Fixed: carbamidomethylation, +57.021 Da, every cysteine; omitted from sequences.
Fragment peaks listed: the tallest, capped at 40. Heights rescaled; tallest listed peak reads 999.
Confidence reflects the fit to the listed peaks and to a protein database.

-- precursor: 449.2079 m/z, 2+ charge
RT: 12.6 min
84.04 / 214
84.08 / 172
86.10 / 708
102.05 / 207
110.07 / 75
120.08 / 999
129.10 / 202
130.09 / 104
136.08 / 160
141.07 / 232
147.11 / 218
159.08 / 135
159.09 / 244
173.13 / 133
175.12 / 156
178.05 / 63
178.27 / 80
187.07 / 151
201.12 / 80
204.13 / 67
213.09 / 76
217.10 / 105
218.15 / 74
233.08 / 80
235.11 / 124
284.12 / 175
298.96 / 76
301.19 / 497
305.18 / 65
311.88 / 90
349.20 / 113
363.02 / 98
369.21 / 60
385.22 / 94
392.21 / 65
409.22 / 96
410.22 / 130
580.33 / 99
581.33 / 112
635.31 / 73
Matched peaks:
y1 +K 147.11
y2 +A 218.15
y3 +S 305.18
y4 +S 392.21
y6 +WG 635.31
y1-H2O 129.10
y1-NH3 130.09
y2-NH3 201.12
a2 235.11
Imm-K-NH3 84.08
Imm-F 120.08
Imm-W 159.09
Sequences that fit: {"FDWGSSAK": 0.90}
PTMs: none | Molecular formula: C41H56N10O13 | Calculated monoisotopic mass: 896.4028 Da | Error: -1.8 ppm | Share of listed intensity explained: 36% | Protein's organism: Homo sapiens | Residues the ladder does not order: F1-D2, W3-G4

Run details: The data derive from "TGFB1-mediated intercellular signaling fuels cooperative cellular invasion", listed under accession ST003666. The specimen is from Homo sapiens. Sample conditions: material: conditioned medium; strain: follower subpopulation. Proteolysis: trypsin. MS instrument: Thermo Orbitrap Fusion Lumos Tribrid | fragmentation: HCD.